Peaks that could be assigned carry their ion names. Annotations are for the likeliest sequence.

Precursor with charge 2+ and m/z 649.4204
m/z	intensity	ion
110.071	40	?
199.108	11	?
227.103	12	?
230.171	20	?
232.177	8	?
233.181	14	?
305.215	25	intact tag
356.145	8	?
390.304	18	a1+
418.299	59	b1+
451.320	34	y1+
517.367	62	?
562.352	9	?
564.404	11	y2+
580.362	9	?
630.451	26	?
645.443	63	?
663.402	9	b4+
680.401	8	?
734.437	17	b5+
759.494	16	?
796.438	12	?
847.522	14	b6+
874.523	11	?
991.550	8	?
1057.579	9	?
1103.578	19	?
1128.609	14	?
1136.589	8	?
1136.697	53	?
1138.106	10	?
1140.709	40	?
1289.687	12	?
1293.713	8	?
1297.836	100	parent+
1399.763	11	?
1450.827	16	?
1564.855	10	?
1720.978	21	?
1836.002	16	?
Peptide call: [TMTpro]-ITSGAIK[TMTpro] (55%) or [TMTpro]-GSLTAIK[TMTpro] (5%)

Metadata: The sample analysed here came from Rattus norvegicus. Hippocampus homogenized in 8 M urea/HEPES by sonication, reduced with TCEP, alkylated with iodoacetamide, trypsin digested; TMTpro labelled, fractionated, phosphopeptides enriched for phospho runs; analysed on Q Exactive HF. Recorded for this sample: material: hippocampus; time: aged (70 weeks old at start); tmt mix: ethanol gavage and water gavage rats; fraction: 13. The digesting enzyme was trypsin. Run on Q Exactive HF.